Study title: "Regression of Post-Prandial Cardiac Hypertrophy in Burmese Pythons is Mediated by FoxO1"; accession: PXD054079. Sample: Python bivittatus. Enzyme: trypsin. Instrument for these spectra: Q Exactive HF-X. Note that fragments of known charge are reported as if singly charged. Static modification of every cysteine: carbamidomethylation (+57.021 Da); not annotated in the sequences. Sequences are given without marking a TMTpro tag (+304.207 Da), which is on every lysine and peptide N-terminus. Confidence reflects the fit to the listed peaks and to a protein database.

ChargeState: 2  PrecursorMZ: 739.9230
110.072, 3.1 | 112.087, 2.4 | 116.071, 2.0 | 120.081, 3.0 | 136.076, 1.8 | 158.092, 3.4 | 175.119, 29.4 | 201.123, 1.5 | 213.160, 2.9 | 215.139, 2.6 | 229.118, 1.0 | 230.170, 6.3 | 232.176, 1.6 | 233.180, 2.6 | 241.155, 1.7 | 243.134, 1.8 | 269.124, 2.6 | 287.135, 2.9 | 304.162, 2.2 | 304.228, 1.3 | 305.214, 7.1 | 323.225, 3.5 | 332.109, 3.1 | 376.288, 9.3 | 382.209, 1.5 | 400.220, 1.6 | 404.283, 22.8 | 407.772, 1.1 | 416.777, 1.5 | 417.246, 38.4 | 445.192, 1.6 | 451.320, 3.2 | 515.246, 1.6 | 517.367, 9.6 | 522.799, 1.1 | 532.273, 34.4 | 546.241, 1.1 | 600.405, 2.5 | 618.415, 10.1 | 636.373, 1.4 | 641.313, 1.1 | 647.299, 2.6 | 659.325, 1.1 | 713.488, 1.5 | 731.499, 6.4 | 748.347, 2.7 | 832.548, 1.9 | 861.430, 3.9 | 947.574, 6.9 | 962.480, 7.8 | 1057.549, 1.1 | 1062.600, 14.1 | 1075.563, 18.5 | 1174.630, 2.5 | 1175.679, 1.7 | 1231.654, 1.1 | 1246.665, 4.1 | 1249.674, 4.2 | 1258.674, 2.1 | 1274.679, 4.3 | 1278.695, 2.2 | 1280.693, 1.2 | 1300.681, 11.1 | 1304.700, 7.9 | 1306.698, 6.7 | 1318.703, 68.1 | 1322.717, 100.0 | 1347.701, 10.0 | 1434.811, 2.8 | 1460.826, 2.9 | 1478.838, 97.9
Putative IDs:
1) VLTLTDDLER (prob. 0.99)
Mods: only the fixed ones; Molecular formula: C58[13C]7H112N14[15N]2O22; Error: +0.1 ppm; Explained intensity: 55%; From protein: Eukaryotic translation initiation factor 5 (EIF5, A0A9F2R0N8); Location: 225-234; Order taken from the database: none
Annotated peaks:
- 112.087: R-17 immonium
- 158.092: y(1)-17
- 175.119: y(1)
- 287.135: y(2)-17
- 304.162: y(2)
- 305.214: whole tag
- 332.109: int(TDD)
- 376.288: a(1)
- 400.220: y(3)-17
- 404.283: b(1)
- 417.246: y(3)
- 445.192: int(LTDD)
- 515.246: y(4)-17
- 517.367: b(2)
- 532.273: y(4)
- 600.405: b(3)-18
- 618.415: b(3)
- 647.299: y(5)
- 713.488: b(4)-18
- 731.499: b(4)
- 748.347: y(6)
- 832.548: b(5)
- 861.430: y(7)
- 947.574: b(6)
- 962.480: y(8)
- 1057.549: y(9)-18
- 1062.600: b(7)
- 1075.563: y(9)
- 1175.679: b(8)
- 1478.838: prec